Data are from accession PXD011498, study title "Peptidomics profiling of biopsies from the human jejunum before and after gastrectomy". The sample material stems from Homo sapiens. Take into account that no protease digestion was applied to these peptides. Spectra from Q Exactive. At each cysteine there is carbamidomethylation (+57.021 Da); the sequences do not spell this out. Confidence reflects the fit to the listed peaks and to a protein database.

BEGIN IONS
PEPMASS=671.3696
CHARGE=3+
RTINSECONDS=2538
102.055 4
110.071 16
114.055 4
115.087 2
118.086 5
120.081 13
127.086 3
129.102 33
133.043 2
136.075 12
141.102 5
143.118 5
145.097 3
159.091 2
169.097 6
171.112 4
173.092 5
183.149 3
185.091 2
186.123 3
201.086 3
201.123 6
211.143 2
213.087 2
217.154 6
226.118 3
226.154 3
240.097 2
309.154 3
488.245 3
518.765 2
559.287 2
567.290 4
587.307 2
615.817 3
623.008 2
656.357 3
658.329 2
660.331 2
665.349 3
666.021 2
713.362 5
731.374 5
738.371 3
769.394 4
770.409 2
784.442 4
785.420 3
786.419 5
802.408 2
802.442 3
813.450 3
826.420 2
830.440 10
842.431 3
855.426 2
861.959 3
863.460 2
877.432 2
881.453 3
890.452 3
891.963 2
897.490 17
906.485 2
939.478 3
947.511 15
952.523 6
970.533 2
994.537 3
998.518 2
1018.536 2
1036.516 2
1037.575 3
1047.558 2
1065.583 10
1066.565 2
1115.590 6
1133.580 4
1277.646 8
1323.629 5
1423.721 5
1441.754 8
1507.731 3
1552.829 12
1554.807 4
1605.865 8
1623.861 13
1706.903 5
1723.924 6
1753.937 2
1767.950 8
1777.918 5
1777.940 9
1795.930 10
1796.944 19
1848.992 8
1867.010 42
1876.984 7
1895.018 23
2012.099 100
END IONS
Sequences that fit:
1) (ac)-ASGNARIGKPAPDFKATAVV - confident
Chemical formula: C89H146N26O27 | Theoretical neutral mass: 2011.0851 Da | Precursor error: +0.9 ppm | Share of listed intensity explained: 56% | Backbone bonds with an ion: 11 of 19 | Protein: Peroxiredoxin-2 (PRDX2, P32119) | Residues: 2-21 | Taxon: Homo sapiens | Order taken from the database: G3-G8, P12-D13, F14-K15, T17-A18
Peak identities: 118.086 is y1, 217.154 is y2, 947.511 is y9, 1115.590 is y11, 114.055 is b1, 201.086 is b2, 769.394 is b8, 897.490 is b9, 994.537 is b10, 1065.583 is b11, 1277.646 is b13, 1552.829 is b15, 1623.861 is b16, 1795.930 is b18, 1895.018 is b19, 240.097 is b3-H2O, 1047.558 is b11-H2O, 1605.865 is b16-H2O, 1706.903 is b17-H2O, 1777.940 is b18-H2O, 1876.984 is b19-H2O, 939.478 is b19-NH3²⁺, 173.092 is a2, 1767.950 is a18, 1867.010 is a19, 2012.099 is p, 559.287 is internal-PDFKA, 660.331 is internal-PDFKAT, 120.081 is F immonium, 1796.944 is b18 iso1